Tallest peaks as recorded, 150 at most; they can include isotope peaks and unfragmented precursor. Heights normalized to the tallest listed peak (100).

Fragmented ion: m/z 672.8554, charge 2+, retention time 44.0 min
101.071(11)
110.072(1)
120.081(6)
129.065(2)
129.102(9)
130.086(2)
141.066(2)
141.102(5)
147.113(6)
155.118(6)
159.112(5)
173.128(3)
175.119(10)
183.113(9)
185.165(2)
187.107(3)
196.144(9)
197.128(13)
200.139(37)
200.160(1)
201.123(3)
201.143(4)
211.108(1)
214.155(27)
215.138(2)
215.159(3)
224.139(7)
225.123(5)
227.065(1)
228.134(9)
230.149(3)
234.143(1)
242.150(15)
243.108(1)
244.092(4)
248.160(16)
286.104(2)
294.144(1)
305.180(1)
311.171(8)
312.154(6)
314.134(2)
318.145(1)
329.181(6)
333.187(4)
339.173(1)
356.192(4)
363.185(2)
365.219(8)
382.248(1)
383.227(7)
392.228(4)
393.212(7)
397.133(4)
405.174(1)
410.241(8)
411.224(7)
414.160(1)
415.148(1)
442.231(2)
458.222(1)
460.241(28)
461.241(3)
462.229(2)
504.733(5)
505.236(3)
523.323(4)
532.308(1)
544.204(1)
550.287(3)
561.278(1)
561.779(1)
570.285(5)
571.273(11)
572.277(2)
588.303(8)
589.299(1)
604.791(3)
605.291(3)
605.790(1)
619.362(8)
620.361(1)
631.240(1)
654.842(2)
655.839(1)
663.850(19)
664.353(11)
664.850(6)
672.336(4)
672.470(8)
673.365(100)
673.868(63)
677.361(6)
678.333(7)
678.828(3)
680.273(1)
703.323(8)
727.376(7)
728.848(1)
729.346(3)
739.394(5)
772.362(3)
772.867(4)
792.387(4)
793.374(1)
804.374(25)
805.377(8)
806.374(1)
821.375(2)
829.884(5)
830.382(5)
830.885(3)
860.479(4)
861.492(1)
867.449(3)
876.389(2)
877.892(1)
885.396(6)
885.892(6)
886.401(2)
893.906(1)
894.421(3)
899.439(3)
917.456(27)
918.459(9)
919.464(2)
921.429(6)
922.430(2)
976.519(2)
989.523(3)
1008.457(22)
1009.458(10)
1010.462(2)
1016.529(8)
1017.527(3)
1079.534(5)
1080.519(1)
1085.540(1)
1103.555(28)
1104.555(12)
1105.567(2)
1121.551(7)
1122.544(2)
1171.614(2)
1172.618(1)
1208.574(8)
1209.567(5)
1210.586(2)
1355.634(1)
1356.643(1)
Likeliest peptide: QLSVLTDQPDTK
ID confidence: 99%
Alternatives: n/a
Mods: none; Formula: C57H97N15O22; Precursor mass error: +2.2 ppm; Share of listed intensity explained: 46%; Backbone bonds with an ion: 10 of 11
Assigned peaks:
101.071: a1
129.102: y1-H2O
130.086: y1-NH3
147.113: y1
159.112: int. SV-CO
173.128: int. LS-CO
183.113: int. LS-H2O
187.107: int. SV
197.128: int. LT-H2O
201.123: int. LS
214.155: a2
215.138: int. LT
215.159: a2 isotope
224.139: b2-H2O
225.123: b2-NH3
230.149: y2-H2O
242.150: b2
244.092: int. DQ
248.160: y2
311.171: b3-H2O
312.154: b3-NH3
314.134: int. PDT
329.181: b3
363.185: y3
410.241: b4-H2O
411.224: b4-NH3
442.231: y4-H2O
458.222: int. LTDQ
460.241: y4
461.241: y4 isotope
523.323: b5-H2O
570.285: y5-H2O
571.273: y5-NH3
572.277: y5-NH3 isotope
588.303: y5
663.850: p-H2O(2+)
664.353: p-H2O(2+) isotope
664.850: p-H2O(2+) 2nd isotope
703.323: y6
739.394: b7-H2O
804.374: y7
805.377: y7 isotope
806.374: y7 2nd isotope
867.449: b8-H2O
899.439: y8-H2O
917.456: y8
918.459: y8 isotope
919.464: y8 2nd isotope
1016.529: y9
1017.527: y9 isotope
1079.534: b10-H2O
1080.519: b10-NH3
1085.540: y10-H2O
1103.555: y10
1104.555: y10 isotope
1105.567: y10 2nd isotope

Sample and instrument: Sampled organism(s): Nasonia vitripennis. Proteolytic enzyme: trypsin. Instrument = Q Exactive HF.